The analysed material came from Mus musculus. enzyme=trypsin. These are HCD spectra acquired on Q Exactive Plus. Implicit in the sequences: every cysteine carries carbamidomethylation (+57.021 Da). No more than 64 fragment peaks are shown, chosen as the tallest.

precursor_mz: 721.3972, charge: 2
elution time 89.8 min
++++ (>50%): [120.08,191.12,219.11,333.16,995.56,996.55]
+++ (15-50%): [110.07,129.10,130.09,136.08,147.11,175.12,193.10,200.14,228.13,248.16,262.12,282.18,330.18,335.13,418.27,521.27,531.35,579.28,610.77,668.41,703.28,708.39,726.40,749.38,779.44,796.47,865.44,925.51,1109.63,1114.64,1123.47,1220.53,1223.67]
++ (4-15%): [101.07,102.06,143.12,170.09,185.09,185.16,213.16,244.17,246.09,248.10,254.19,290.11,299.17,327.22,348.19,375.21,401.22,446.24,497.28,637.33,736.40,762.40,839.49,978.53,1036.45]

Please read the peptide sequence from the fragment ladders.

A neutral mass of 1440.780 Da follows from the precursor at m/z 721.3972 with charge 2+.

y series from the C-terminal end, starting value H2O + H+ (19.018):
y1 147.11: +128.09 = K
y2 248.16: +101.05 = T
y4 418.27: +170.11 = a gap (could be A + V, or G + L/I, in either order)
y5 531.35: +113.08 = L/I
y6 668.41: +137.06 = H
y7 796.47: +128.06 = Q
y8 925.51: +129.04 = E
y9 996.55: +71.04 = A
y10 1109.63: +113.08 = L/I
y11 1223.67: +114.04 = N
Subtract the last y ion from the whole peptide (MH+): 218.12 = a gap (could be A + F, in either order)

Beginning at a proton (1.007), read the b ions from the N-terminus:
b2 219.11: +218.10 = a gap (could be A + F, in either order)
b3 333.16: +114.05 = N
b4 446.24: +113.08 = L/I

Result: {218.10}NLAEQHL{170.11}TK, incomplete where a mass is shown. Mass does not tell L from I, so L stands for either.

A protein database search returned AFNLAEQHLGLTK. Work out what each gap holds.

AF weighs 218.106, for the gap of 218.10.
GL weighs 170.106, for the gap of 170.11.
Its calculated mass is 1440.773 Da, and the precursor gives 1440.780.

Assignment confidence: 99%
Peak labels:
  101.07 immonium Q
  102.06 immonium E
  110.07 immonium H
  120.08 immonium F
  129.10 y(1)-18
  130.09 y(1)-17
  147.11 y(1)
  191.12 a(2)
  200.14 NL-28 internal
  219.11 b(2)
  228.13 NL internal
  248.16 y(2)
  262.12 FN internal
  299.17 NLA internal
  333.16 b(3)
  418.27 y(4)
  446.24 b(4)
  531.35 y(5)
  668.41 y(6)
  779.44 y(7)-17
  796.47 y(7)
  925.51 y(8)
  978.53 y(9)-18
  996.55 y(9)
  1109.63 y(10)
  1223.67 y(11)